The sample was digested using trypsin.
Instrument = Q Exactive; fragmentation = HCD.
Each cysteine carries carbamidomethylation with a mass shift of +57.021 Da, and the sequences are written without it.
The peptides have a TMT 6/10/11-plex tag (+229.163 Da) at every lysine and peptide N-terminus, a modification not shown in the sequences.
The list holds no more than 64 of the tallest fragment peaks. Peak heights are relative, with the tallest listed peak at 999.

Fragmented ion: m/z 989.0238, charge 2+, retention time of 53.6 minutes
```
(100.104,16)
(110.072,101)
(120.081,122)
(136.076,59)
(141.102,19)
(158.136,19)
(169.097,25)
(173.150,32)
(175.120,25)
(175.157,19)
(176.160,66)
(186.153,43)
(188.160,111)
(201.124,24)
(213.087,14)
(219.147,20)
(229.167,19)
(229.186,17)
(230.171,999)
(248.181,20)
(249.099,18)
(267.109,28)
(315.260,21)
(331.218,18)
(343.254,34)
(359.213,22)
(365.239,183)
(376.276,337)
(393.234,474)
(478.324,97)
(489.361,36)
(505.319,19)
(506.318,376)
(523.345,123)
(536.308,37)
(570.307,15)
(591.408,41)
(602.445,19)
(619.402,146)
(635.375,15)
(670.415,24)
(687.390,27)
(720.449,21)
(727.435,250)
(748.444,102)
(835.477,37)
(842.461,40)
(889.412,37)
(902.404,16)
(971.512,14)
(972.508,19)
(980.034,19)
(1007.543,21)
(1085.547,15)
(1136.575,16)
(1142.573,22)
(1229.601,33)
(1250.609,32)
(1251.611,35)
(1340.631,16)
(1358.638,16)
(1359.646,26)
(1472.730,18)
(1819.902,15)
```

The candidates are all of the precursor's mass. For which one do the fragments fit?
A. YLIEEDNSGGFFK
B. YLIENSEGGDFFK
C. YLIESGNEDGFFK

Choice C, YLIESGNEDGFFK. The matched b and y ions number 11 for A, 10 for B and 16 for C.

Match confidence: secure
What each peak is: 120.081 [imm F] | 136.076 [imm Y] | 230.171 [intact tag] | 365.239 [a1] | 376.276 [y1] | 393.234 [b1] | 478.324 [a2] | 506.318 [b2] | 523.345 [y2] | 591.408 [a3] | 619.402 [b3] | 670.415 [y3] | 720.449 [a4] | 727.435 [y4] | 748.444 [b4] | 835.477 [b5] | 842.461 [y5] | 971.512 [y6] | 1085.547 [y7] | 1142.573 [y8] | 1229.601 [y9] | 1250.609 [b9] | 1251.611 [b9 13C] | 1340.631 [y10-H2O] | 1358.638 [y10] | 1359.646 [y10 13C]